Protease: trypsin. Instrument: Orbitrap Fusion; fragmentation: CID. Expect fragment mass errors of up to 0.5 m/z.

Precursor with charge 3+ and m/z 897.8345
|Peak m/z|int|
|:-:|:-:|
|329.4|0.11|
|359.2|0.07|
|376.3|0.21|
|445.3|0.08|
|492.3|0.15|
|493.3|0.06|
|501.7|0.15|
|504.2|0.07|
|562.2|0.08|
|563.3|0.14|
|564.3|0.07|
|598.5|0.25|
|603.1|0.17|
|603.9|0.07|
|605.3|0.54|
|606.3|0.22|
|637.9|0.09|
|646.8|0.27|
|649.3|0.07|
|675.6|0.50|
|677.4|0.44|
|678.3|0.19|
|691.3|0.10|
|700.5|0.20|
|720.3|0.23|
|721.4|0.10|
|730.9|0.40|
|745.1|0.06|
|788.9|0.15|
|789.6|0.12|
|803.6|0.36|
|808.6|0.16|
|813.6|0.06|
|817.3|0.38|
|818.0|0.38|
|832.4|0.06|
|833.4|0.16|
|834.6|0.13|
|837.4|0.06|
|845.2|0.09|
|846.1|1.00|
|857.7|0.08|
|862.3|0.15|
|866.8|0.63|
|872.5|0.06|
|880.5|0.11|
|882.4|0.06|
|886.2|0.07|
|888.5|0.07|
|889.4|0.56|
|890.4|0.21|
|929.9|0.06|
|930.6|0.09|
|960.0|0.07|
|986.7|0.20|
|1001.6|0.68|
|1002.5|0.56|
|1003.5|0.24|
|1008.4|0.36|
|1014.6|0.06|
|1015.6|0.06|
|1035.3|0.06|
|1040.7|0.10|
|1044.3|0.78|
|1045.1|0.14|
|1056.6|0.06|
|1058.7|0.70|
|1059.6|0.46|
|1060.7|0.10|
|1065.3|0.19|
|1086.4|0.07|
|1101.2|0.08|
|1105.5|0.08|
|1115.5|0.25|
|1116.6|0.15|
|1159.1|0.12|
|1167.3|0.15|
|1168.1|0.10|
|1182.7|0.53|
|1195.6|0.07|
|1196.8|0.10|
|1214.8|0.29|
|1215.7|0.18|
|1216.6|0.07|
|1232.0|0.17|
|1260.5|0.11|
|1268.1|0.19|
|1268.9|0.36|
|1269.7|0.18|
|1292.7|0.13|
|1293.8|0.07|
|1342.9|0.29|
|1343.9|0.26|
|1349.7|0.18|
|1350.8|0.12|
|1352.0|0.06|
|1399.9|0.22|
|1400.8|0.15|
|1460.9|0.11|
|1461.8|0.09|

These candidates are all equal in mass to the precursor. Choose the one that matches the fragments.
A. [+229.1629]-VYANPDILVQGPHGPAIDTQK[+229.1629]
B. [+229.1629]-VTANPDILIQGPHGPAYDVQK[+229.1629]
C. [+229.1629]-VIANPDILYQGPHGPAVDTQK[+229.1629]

Result: A, [+229.1629]-VYANPDILVQGPHGPAIDTQK[+229.1629]. Count the b and y ions that match: 34 for A, 9 for B and 12 for C.

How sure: secure
Matched peaks: 376.3 [y1 +K[+229.1629]] | 504.2 [y2 +Q] | 605.3 [y3 +T] | 720.3 [y4 +D] | 833.4 [y5 +I] | 1001.6 [y7 +PA] | 1058.7 [y8 +G] | 1195.6 [y9 +H] | 598.5 [y9++] | 1292.7 [y10 +P] | 646.8 [y10++] | 1349.7 [y11 +G] | 675.6 [y11++] | 788.9 [y13++ +VQ] | 1008.4 [y17++] | 1065.3 [y18++ +N] | 329.4 [b1 +[+229.1629]-V] | 492.3 [b2 +Y] | 563.3 [b3 +A] | 677.4 [b4 +N] | 889.4 [b6 +PD] | 1115.5 [b8 +IL] | 1214.8 [b9 +V] | 1342.9 [b10 +Q] | 1399.9 [b11 +G] | 700.5 [b11++] | 817.3 [b13++ +PH] | 846.1 [b14++ +G] | 929.9 [b16++ +PA] | 986.7 [b17++ +I] | 1044.3 [b18++ +D] | 1159.1 [b20++ +TQ] | 359.2 [y1-NH3] | 872.5 [b6-NH3] | 808.6 [b13-H2O++] | 493.3 [b2 13C] | 564.3 [b3 13C] | 606.3 [y3 13C] | 678.3 [b4 13C] | 721.4 [y4 13C] | 890.4 [b6 13C] | 1059.6 [y8 13C] | 1116.6 [b8 13C] | 1215.7 [b9 13C] | 1293.8 [y10 13C] | 1343.9 [b10 13C] | 1350.8 [y11 13C] | 1400.8 [b11 13C]